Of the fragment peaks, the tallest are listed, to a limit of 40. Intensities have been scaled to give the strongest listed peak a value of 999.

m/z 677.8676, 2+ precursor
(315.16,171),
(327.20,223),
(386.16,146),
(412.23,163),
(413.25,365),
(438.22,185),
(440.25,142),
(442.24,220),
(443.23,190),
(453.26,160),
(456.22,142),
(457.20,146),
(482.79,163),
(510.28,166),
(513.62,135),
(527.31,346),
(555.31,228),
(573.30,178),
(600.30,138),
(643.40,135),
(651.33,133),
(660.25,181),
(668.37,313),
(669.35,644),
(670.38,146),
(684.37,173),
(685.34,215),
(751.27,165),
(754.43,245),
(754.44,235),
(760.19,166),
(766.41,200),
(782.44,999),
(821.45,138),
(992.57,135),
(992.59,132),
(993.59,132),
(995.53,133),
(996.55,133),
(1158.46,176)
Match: NIVDLGGLPIMVN
Certainty: 70%
Close rivals: another sequence or form [30%]
Precursor neutral mass: 1353.721 Da
Peak annotations:
mz,ion
782.44,b8
669.35,b7
754.44,a8
555.31,b5
327.20,b3
573.30,y5
992.57,b10
651.33,b7-18

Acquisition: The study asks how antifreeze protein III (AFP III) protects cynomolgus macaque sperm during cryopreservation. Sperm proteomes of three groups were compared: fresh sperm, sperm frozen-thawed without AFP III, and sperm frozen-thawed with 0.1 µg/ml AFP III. Conditions of this sample: organism: Macaca fascicularis; material: sperm. The protease here was trypsin. Mass spectrometer: timsTOF Pro.